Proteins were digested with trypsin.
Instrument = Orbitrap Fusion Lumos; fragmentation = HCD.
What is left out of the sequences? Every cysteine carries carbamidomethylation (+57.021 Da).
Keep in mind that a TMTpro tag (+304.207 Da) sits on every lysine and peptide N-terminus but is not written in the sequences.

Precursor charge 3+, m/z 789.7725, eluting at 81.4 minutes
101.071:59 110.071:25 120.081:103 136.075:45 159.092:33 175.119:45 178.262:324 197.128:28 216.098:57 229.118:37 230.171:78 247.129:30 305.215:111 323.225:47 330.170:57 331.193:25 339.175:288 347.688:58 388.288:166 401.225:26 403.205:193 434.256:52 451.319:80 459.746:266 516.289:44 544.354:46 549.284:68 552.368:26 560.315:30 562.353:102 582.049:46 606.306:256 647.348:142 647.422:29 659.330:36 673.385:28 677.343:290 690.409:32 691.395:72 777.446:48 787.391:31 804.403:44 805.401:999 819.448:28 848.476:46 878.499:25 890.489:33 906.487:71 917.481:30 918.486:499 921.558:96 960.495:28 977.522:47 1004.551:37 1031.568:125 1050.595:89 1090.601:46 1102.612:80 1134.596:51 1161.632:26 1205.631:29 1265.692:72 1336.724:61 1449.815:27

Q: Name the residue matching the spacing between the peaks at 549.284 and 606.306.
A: The interval measures 57.022 and matches glycine (G), residue mass 57.021.

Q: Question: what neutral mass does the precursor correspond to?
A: Take the m/z, subtract 1.00728, multiply what remains by 3, and you get 2366.296 Da.

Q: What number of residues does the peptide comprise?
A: A total of 16 residues.

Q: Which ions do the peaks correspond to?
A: 247.129 is y2, 921.558 is y5, 1050.595 is y6, 1265.692 is y8, 1336.724 is y9, 1449.815 is y10, 434.256 is b1, 549.284 is b2, 606.306 is b3, 677.343 is b4, 805.401 is b5, 918.486 is b6, 1031.568 is b7, 1102.612 is b8, 1004.551 is b13++, 229.118 is y2-H2O, 1161.632 is y7-NH3, 659.330 is b4-H2O, 787.391 is b5-H2O, 890.489 is a6, 216.098 is internal SQ, 562.353 is internal EK, 673.385 is internal EKE-H2O, 690.409 is internal QEK, 691.395 is internal EKE, 777.446 is internal SQEK, 819.448 is internal QEKE, 101.071 is Imm-Q, 305.215 is intact tag

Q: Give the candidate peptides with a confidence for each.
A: EDGAQLLASQEKELDL (confidence 0.99)

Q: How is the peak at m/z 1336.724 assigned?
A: The annotation at m/z 1336.724 is y9, which stands for the last 9 residues (ASQEKELDL), charge 1+.

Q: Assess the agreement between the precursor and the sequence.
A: That is an error of +5.5 ppm, since the calculated m/z is 789.7681.